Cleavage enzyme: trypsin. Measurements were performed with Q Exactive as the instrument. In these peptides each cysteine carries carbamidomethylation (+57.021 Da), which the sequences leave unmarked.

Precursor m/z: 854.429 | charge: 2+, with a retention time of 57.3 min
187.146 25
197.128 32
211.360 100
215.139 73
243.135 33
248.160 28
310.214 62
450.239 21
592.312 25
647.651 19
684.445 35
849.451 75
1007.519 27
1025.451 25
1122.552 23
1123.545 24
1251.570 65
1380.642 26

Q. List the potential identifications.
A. LTLEEDSASGLAAAMTK
Probability: 99%

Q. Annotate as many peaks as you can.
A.
248.160  y2
450.239  y4
592.312  y6
849.451  y9
1007.519  y11
1122.552  y12
1380.642  y14
215.139  b2
197.128  b2-H2O
310.214  b3-H2O
187.146  a2
243.135  LE internal
1123.545  y12 M+1

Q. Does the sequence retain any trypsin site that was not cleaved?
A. None were missed.

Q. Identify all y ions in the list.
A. y2, y4, y6, y9, y11, y12 and y14.

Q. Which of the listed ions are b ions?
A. b2.